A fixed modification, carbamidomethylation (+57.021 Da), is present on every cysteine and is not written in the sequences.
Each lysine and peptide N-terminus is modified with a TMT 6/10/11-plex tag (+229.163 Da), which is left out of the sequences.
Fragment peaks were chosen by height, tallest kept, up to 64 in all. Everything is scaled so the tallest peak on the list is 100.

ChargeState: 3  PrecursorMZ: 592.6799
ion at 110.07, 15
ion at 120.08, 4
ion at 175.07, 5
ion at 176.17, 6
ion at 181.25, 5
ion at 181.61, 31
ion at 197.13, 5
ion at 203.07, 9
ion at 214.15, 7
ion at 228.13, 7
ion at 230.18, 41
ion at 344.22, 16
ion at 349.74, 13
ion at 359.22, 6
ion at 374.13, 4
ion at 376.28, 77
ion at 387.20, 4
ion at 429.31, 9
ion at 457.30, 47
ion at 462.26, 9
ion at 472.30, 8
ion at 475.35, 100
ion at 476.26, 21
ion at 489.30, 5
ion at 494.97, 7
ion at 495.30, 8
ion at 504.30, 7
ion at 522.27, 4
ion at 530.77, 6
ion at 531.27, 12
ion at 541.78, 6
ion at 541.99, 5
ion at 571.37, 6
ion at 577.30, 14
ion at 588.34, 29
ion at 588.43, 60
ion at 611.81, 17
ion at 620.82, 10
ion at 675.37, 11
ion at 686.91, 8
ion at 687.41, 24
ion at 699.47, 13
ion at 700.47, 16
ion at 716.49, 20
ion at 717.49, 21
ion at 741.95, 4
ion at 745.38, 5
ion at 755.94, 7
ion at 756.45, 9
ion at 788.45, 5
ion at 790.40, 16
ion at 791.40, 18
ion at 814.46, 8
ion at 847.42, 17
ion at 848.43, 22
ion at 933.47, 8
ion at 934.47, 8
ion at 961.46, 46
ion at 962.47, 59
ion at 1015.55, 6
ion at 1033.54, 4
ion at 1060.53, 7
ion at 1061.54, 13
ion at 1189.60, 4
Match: NLMSDGNVQIVK
How sure: secure, 99%
Next best: n/a
Modified residues: only the fixed ones
Formula: C71[13C]8H136N18[15N]2O23S
Theoretical neutral mass: 1775.0017 Da
Precursor error: +9.1 ppm
Explained intensity: 49%
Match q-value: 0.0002
Protein match: Uncharacterized protein YdhQ (ydhQ, Q8X621)
Protein positions: 7-18
Organism: Escherichia coli
Measured neutral mass: 1775.018 Da
Order not shown by the fragments: none
What each peak is: internal SD-28 175.07, internal SD 203.07, internal VQ 228.13, b1 344.22, y1 376.28, a2 429.31, b2 457.30, y2 475.35, b3 588.34, y3 588.43, b4 675.37, y4-17 699.47, y4 716.49, b5 790.40, b6 847.42, a7 933.47, a7 isotope 934.47, b7 961.46, b8 1060.53

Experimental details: Sample species: Escherichia coli. Peptides were generated by digestion with trypsin. Fragmentation: HCD; instrument: Orbitrap Fusion.